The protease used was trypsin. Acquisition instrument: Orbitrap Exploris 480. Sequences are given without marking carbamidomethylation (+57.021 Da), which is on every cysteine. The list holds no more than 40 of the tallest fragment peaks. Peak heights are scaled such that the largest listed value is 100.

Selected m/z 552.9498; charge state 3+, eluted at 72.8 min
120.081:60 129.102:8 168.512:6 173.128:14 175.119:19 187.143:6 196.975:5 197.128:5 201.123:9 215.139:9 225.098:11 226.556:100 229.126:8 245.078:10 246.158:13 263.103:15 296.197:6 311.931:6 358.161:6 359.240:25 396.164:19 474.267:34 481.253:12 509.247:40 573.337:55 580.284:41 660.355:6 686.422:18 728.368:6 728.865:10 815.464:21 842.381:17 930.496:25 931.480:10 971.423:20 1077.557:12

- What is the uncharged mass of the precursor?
  Take the m/z, subtract 1.00728, multiply what remains by 3, and you get 1655.828 Da.

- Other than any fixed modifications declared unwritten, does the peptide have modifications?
  No, there is none to report.

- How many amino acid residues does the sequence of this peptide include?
  Number of residues: 15.

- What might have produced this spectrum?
  HSGNIAFDEIVDIAR
Conf.: secure

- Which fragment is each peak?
  120.081 -> immonium F | 175.119 -> y(1) | 225.098 -> b(2) | 245.078 -> internal-DE | 246.158 -> y(2) | 263.103 -> internal-FD | 358.161 -> internal-DEI | 359.240 -> y(3) | 396.164 -> b(4) | 474.267 -> y(4) | 481.253 -> a(5) | 509.247 -> b(5) | 573.337 -> y(5) | 580.284 -> b(6) | 686.422 -> y(6) | 815.464 -> y(7) | 842.381 -> b(8) | 930.496 -> y(8) | 971.423 -> b(9) | 1077.557 -> y(9)

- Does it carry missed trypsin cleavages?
  None were missed.

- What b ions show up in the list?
  b2, b4, b5, b6, b8 and b9.